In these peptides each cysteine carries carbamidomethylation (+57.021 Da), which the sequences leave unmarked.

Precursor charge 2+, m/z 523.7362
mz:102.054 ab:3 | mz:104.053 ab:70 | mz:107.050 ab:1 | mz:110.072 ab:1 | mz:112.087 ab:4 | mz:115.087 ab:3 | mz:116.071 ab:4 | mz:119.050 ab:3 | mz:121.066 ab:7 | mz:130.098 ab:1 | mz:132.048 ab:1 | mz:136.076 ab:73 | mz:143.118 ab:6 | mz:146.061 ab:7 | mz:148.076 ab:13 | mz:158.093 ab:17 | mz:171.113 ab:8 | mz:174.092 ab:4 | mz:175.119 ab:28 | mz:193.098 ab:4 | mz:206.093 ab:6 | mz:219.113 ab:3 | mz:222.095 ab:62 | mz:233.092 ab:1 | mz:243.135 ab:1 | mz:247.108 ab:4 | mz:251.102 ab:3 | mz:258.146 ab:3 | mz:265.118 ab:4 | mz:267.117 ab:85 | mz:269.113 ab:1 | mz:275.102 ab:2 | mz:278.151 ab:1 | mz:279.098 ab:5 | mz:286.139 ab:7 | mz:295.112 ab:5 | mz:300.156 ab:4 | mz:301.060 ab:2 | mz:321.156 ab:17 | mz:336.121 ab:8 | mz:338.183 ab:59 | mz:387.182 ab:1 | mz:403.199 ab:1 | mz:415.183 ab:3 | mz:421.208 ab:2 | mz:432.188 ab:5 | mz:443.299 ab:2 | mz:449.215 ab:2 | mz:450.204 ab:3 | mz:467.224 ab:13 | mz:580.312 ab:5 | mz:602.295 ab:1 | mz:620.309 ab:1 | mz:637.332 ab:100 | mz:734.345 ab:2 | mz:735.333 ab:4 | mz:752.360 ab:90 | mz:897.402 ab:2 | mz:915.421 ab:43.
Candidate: MYDGIEYR [99%]
Modifications: none | Chemical formula: C46H67N11O15S | Calculated mass: 1045.4539 Da | Precursor neutral mass: 1045.458 Da | Order not fixed by the main ion series: none
Peak labels: 102.054 immonium E, 104.053 immonium M, 112.087 immonium R-NH3, 136.076 immonium Y, 143.118 int. GI-CO, 158.093 y1-NH3+, 171.113 int. GI, 175.119 y1+, 243.135 int. IE, 251.102 int. YD-CO, 267.117 a2+, 279.098 int. YD, 286.139 int. DGI, 295.112 b2+, 300.156 int. GIE, 321.156 y2-NH3+, 336.121 int. YDG, 338.183 y2+, 415.183 int. DGIE, 449.215 y3-H2O+, 450.204 y3-NH3+, 467.224 y3+, 580.312 y4+, 620.309 y5-NH3+, 637.332 y5+, 734.345 y6-H2O+, 735.333 y6-NH3+, 752.360 y6+, 915.421 y7+

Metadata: Sample details: material: cell pellet. Enzyme used for proteolysis: trypsin. Data acquired on Q Exactive.